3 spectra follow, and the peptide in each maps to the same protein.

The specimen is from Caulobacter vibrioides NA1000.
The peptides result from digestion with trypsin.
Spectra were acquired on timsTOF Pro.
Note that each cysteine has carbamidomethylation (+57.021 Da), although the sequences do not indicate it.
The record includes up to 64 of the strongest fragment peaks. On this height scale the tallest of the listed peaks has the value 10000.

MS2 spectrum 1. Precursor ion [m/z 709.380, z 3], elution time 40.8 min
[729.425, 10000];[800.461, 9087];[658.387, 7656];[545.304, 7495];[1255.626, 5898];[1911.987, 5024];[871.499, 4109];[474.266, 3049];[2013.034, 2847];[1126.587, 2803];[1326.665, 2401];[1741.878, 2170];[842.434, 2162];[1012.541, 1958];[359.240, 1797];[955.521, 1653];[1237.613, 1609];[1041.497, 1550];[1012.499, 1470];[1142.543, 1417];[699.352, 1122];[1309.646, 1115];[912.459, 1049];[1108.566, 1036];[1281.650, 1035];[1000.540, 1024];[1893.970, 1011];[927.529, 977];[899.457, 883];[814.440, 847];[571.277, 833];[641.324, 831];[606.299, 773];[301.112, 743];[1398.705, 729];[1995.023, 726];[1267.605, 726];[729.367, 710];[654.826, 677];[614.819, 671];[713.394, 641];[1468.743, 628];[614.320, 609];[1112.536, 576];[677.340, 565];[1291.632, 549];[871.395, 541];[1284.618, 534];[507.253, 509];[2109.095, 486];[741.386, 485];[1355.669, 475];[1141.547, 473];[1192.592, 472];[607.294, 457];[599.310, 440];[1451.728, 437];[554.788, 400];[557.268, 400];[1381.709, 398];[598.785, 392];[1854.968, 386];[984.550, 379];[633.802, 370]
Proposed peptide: LTGLGRDEIGNEAAALADAIR, probability 99%
Fragment matches: 359.240 [y3]; 474.266 [y4]; 545.304 [y5]; 658.387 [y6]; 729.425 [y7]; 800.461 [y8]; 871.499 [y9]; 1000.540 [y10]; 1741.878 [y17]; 1854.968 [y18]; 1911.987 [y19]; 2013.034 [y20]; 713.394 [b7]; 842.434 [b8]; 955.521 [b9]; 1012.541 [b10]; 1126.587 [b11]; 1255.626 [b12]; 1326.665 [b13]; 699.352 [b14++]; 1468.743 [b15]; 1893.970 [y19-H2O]; 1995.023 [y20-H2O]; 1108.566 [b11-H2O]; 554.788 [b11-H2O++]; 1237.613 [b12-H2O]; 1309.646 [b13-NH3]; 654.826 [b13-H2O++]; 814.440 [a8]; 927.529 [a9]; 984.550 [a10]; 301.112 [GNE internal]

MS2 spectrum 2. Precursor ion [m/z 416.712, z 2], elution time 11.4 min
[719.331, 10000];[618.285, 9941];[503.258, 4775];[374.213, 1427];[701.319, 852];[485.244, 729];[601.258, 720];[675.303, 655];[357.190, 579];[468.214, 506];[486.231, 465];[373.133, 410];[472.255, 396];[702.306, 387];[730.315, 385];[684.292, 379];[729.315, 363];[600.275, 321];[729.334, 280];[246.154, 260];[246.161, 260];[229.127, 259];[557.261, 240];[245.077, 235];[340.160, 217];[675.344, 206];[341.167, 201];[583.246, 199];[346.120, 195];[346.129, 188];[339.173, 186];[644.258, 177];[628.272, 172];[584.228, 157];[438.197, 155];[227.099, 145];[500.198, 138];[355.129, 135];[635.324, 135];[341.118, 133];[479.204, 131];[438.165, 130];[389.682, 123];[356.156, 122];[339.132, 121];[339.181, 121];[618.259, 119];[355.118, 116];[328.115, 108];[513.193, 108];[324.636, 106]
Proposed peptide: LTDEQAR, probability 99%
Fragment matches: 246.154 [y2]; 374.213 [y3]; 503.258 [y4]; 618.285 [y5]; 719.331 [y6]; 229.127 [y2-NH3]; 357.190 [y3-NH3]; 485.244 [y4-H2O]; 486.231 [y4-NH3]; 600.275 [y5-H2O]; 601.258 [y5-NH3]; 701.319 [y6-H2O]; 702.306 [y6-NH3]; 245.077 [DE internal]; 373.133 [DEQ internal]

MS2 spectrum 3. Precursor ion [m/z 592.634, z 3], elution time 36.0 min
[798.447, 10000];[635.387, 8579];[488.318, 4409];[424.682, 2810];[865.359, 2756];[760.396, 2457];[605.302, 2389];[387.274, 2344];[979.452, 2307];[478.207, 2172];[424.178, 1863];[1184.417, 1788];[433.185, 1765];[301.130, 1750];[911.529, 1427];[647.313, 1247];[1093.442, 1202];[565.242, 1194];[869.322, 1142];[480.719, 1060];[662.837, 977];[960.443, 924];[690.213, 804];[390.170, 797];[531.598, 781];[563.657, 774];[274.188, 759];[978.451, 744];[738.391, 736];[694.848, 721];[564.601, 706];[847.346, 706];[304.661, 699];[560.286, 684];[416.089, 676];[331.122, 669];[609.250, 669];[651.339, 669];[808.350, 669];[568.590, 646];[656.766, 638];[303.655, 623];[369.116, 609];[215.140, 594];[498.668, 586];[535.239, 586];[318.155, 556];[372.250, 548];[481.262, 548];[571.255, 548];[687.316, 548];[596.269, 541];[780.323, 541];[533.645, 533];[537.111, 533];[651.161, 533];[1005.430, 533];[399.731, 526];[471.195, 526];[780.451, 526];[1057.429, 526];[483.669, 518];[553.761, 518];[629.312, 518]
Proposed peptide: YHPHGDASIYFTLVR, probability 99%
Fragment matches: 274.188 [y2]; 387.274 [y3]; 488.318 [y4]; 635.387 [y5]; 798.447 [y6]; 399.731 [y6++]; 911.529 [y7]; 738.391 [y13++]; 301.130 [b2]; 535.239 [b4]; 865.359 [b8]; 433.185 [b8++]; 978.451 [b9]; 571.255 [b10++]; 780.451 [y6-H2O]; 847.346 [b8-H2O]; 424.178 [b8-H2O++]; 960.443 [b9-H2O]; 480.719 [b9-H2O++]; 215.140 [TL internal]; 478.207 [PHGDA internal]

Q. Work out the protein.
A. DNA gyrase subunit A (gyrA, A0A0H3C8L4).

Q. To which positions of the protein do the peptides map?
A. YHPHGDASIYFTLVR (86-100), LTDEQAR (450-456), LTGLGRDEIGNEAAALADAIR (466-486).

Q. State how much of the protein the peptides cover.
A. covered=43; length=919 residues; coverage=5%